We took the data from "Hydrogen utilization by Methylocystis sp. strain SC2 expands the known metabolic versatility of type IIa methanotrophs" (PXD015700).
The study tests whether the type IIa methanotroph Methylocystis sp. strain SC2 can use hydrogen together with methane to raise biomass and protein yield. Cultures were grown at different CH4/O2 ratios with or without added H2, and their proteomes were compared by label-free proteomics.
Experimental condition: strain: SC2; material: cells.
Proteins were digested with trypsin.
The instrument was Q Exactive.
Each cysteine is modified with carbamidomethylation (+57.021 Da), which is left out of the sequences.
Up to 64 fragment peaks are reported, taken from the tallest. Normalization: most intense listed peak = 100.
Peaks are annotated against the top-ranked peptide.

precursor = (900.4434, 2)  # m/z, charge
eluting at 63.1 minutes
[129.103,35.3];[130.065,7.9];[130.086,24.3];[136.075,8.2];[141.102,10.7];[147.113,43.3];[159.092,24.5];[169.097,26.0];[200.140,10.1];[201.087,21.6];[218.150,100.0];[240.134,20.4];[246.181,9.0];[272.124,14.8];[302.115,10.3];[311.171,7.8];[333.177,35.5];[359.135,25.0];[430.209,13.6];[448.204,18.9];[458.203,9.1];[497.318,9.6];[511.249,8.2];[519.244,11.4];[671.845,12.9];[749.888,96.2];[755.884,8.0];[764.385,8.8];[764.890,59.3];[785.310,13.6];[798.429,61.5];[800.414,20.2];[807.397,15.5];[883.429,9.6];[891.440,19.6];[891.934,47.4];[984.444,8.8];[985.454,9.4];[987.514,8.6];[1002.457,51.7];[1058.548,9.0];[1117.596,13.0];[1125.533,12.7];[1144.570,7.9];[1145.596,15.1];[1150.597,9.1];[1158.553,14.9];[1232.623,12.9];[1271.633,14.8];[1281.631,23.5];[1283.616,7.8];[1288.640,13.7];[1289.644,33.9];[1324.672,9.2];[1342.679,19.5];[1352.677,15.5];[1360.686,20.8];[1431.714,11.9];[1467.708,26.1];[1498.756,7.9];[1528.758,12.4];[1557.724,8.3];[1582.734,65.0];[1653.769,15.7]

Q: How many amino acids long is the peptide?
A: Its length is 17 residues.

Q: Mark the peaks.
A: {"147.11": "y1", "218.15": "y2", "333.18": "y3", "448.20": "y4", "519.24": "y5", "1002.46": "y10", "1158.55": "y11", "1271.63": "y12", "1342.68": "y13", "671.85": "y13^2+", "1498.76": "y15", "749.89": "y15^2+", "807.40": "y16^2+", "302.12": "b2", "359.14": "b3", "458.20": "b4", "798.43": "b7", "1150.60": "b11", "1281.63": "b12", "1352.68": "b13", "1467.71": "b14", "1582.73": "b15", "1653.77": "b16", "129.10": "y1-H2O", "130.09": "y1-NH3", "200.14": "y2-H2O", "984.44": "y10-H2O", "1324.67": "y13-H2O", "430.21": "a4", "891.44": "parent-H2O^2+", "891.93": "parent-NH3^2+", "272.12": "int DGV", "159.09": "immonium W", "985.45": "y10-H2O isotope"}

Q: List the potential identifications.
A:
1) WDGVALRPPGTMADDAK | very strong, 99%

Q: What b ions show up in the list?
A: b2, b3, b4, b7, b11, b12, b13, b14, b15 and b16.